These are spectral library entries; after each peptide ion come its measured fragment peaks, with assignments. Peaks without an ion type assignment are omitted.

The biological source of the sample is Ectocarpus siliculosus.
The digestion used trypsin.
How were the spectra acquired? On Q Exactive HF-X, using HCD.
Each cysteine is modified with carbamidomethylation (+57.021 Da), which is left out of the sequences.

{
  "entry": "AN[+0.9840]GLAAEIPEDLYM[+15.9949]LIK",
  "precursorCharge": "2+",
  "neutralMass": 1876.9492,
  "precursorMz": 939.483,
  "masses": [129.102,136.076,147.113,159.077,187.072,242.150,244.092,256.165,260.197,272.125,286.140,329.182,339.167,357.177,385.209,400.219,428.214,455.216,471.255,481.241,499.251,520.317,600.300,610.282,618.276,628.294,683.381,713.383,741.379,765.316,911.490,1073.586,1119.574,1137.587,1186.665,1315.722,1379.726,1450.760,1521.793],
  "heights": [0.192,0.246,0.070,0.046,0.061,0.094,0.116,0.049,0.047,0.134,0.174,0.381,0.090,0.347,0.100,0.228,0.270,0.074,0.106,0.075,0.127,0.070,0.088,0.128,0.063,0.353,0.080,0.075,0.157,0.048,0.059,0.565,0.058,1.000,0.115,0.114,0.158,0.167,0.146],
  "annotation": ["y1-H2O+","immonium Y","y1+","a2+","b2+","int(GLA)","b3+","int(LAA)","y2+","int(AAE)","int(N[+0.9840]GL)","a4+","b4-H2O+","b4+","int(LAAE)","a5+","b5+","int(IPED)","a6+","b6-H2O+","b6+","y4+","a7+","b7-H2O+","int(PEDLY)","b7+","y5+","a8+","b8+","int(PEDLYM[+15.9949])","y7+","y9-CH4SO+","y9-H2O+","y9+","y10-CH4SO+","y11-CH4SO+","y11+","y12+","y13+"]
}
Match confidence: 98%

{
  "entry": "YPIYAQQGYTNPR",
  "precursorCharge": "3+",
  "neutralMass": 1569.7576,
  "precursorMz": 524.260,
  "masses": [136.076,158.093,175.119,183.149,200.104,207.113,211.144,216.099,233.129,235.107,255.145,261.124,272.172,345.174,363.166,369.185,374.207,386.215,409.201,445.245,487.263,509.276,537.271,573.300,580.315,608.308,650.326,689.339,707.347,736.371,818.374,835.410],
  "heights": [1.000,0.037,0.201,0.188,0.040,0.036,0.112,0.040,0.118,0.057,0.231,0.163,0.326,0.040,0.049,0.107,0.234,0.211,0.083,0.145,0.730,0.090,0.190,0.055,0.077,0.211,0.274,0.037,0.607,0.184,0.099,0.145],
  "annotation": ["immonium Y","y1-NH3+","y1+","int(PI-CO)","int(AQ)","int(YA-CO)","int(PI)","int(TN)","a2+","int(YA)","y2-NH3+","b2+","y2+","y6-H2O++","int(YAQ)","y3-NH3+","b3+","y3+","y7-H2O++","int(PIYA)","y4+","a4+","b4+","int(PIYAQ)","a5+","b5+","y5+","y6-H2O+","y6+","b6+","y7-NH3+","y7+"]
}
Match confidence: 99%

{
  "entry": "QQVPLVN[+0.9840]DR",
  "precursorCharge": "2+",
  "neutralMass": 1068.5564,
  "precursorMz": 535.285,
  "masses": [84.045,86.097,101.072,112.087,158.092,175.119,239.115,240.096,257.125,290.146,325.188,338.182,356.192,357.692,405.173,504.242,526.280,617.328,714.378,813.445],
  "heights": [0.153,1.000,0.180,0.064,0.059,0.533,0.360,0.447,0.300,0.854,0.112,0.249,0.105,0.319,0.226,0.127,0.280,0.071,0.716,0.129],
  "annotation": ["immonium Q-NH3","immonium L/I","a1+","immonium R-NH3","y1-NH3+","y1+","b2-H2O+","b2-NH3+","b2+","y2+","int(QVP)","b3-H2O+","b3+","y6++","y3+","y4+","prec-H2O++","y5+","y6+","y7+"]
}
Match confidence: 99%